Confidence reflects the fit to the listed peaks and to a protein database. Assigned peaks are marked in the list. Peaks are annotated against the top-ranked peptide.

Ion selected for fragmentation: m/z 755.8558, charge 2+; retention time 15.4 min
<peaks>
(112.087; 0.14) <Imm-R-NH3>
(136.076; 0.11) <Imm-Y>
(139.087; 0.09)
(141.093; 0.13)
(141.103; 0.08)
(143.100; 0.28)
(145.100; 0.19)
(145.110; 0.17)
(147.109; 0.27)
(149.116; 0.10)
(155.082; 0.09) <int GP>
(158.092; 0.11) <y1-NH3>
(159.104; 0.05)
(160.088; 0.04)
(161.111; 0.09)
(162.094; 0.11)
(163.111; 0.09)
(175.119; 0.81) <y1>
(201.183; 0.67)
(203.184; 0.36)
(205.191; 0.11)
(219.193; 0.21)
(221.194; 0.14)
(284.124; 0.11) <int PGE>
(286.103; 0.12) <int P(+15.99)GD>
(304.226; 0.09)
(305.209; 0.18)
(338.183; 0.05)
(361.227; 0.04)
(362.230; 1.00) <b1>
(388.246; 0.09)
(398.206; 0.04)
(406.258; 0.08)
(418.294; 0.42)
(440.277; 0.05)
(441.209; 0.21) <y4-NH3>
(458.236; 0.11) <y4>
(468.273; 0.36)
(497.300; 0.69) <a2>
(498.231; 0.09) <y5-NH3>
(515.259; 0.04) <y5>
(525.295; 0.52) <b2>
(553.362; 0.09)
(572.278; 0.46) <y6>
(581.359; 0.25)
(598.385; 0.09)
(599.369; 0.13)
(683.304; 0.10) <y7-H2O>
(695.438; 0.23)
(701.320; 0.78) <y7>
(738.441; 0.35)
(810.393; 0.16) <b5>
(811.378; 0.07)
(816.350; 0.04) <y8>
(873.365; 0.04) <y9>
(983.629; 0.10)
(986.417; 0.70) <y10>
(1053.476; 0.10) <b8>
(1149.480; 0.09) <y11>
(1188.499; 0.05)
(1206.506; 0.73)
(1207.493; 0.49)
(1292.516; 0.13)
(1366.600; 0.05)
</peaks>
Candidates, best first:
#1 (+304.21)-GYP(+15.99)GDEGGPGER	high, 90%
Calculated mass: 1509.7003 Da
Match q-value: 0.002
From protein: Collagen alpha-3(VI) chain (COL6A3, P12111)
Species: Homo sapiens
Measured neutral mass: 1509.697 Da
Order not fixed by the main ion series: P9-E11

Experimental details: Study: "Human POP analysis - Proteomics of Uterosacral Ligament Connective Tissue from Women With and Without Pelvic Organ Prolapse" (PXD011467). Sample species: Homo sapiens. The sample: material: uterosacral ligament connective tissue. The enzyme used for digestion was trypsin. Run on Q Exactive.